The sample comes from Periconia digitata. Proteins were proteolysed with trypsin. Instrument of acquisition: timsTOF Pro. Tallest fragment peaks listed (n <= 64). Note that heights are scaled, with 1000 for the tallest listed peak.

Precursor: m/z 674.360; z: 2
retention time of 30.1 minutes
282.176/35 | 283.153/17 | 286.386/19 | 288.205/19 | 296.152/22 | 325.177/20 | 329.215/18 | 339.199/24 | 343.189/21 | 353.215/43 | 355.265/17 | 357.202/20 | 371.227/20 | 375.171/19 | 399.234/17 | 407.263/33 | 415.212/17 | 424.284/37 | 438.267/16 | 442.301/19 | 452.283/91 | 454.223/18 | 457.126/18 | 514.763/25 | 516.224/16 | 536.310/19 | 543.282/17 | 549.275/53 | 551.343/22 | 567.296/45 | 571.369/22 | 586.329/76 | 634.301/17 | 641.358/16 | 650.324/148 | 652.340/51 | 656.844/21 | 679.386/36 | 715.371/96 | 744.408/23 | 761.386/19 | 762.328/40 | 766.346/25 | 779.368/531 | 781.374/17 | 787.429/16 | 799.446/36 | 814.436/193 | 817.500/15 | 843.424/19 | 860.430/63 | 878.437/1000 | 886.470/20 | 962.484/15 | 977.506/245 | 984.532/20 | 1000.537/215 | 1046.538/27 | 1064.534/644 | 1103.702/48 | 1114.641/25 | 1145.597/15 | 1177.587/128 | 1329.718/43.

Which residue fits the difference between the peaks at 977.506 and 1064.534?
The gap is 87.028, which matches serine (S), residue mass 87.032.

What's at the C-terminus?
It is arginine (R).

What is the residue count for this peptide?
The peptide is 12 residues long.

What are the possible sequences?
1) GLISVVETM[Oxidation]NLR [very strong]

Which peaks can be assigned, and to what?
y2 = 288.205 | y4 = 549.275 | y5 = 650.324 | y6 = 779.368 | y7 = 878.437 | y8 = 977.506 | y9 = 1064.534 | b4 = 371.227 | b8 = 799.446 | y5-CH4SO = 586.329 | y6-CH4SO = 715.371 | y6-NH3 = 762.328 | y7-CH4SO = 814.436 | y7-H2O = 860.430 | y9-CH4SO = 1000.537 | y9-H2O = 1046.538 | b4-H2O = 353.215 | b5-H2O = 452.283 | b6-H2O = 551.343 | int(M[Oxidation]NL) = 375.171

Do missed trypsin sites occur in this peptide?
None.